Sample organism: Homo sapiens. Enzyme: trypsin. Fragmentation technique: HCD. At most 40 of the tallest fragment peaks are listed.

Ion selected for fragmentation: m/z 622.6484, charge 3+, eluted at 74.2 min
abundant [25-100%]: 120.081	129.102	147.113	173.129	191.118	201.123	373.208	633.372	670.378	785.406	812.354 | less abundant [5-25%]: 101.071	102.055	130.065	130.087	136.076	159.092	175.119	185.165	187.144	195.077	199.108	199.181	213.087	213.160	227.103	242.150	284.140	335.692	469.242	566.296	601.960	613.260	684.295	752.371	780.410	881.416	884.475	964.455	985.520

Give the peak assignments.
y1 at 147.11, y3 at 373.21, y6 at 670.38, y6(2+) at 335.69, y7 at 785.41, y8 at 884.48, y9 at 985.52, b4 at 469.24, b5 at 566.30, b6 at 752.37, b7 at 881.42, y1-H2O at 129.10, y1-NH3 at 130.09, b8-H2O at 964.46, internal TV-CO at 173.13, internal PT at 199.11, internal TV at 201.12, internal DP at 213.09, internal PE at 227.10, internal PW at 284.14, imm E at 102.06, imm W at 159.09

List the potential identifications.
* KNPEPWETVDPTVPQ[Deamidated]K - confident

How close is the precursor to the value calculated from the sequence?
Calculated m/z: 622.6475; error: +1.4 ppm.